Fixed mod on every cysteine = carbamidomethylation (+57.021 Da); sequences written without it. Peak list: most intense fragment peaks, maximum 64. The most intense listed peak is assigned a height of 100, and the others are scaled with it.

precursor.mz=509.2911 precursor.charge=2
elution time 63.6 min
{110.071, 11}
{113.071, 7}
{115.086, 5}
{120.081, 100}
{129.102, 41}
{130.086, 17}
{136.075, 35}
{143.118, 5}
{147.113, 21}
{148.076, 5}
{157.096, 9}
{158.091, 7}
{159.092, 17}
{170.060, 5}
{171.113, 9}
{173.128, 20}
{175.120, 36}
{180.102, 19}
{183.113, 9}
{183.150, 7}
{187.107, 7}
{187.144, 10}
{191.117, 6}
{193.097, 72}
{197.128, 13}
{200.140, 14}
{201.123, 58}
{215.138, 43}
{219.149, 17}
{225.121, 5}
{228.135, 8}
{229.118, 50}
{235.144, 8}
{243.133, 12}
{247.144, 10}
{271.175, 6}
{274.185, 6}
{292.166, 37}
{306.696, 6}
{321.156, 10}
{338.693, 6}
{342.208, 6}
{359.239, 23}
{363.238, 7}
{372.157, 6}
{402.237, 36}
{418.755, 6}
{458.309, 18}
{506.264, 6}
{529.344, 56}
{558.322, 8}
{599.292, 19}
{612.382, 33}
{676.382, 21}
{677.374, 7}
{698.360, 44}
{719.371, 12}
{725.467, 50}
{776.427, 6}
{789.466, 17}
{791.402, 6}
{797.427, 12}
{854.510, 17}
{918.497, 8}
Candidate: VELM[+15.9949]AVAIR (confidence 99%)
PTMs: oxidation on M4
Calculated monoisotopic mass: 1016.5689 Da
Mass error: -1.2 ppm
Species: Cupriavidus metallidurans
Peak assignments: 175.120 y(1) +R | 359.239 y(3) +AI | 458.309 y(4) +V | 529.344 y(5) +A | 676.382 y(6) +M[+15.9949] | 338.693 y(6)²⁺ | 789.466 y(7) +L | 918.497 y(8) +E | 229.118 b(2) +VE | 342.208 b(3) +L | 158.091 y(1)-NH3 | 271.175 y(2)-NH3 | 612.382 y(6)-CH4SO | 306.696 y(6)-CH4SO²⁺ | 725.467 y(7)-CH4SO | 854.510 y(8)-CH4SO | 201.123 a(2)

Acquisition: Sample source (organism): Cupriavidus metallidurans CH34. Experimental condition: medium: Tris-buffered mineral salt medium with sodium gluconate. Proteins were digested with trypsin. Peptides were fragmented with HCD and the spectra were recorded on Orbitrap Exploris 480.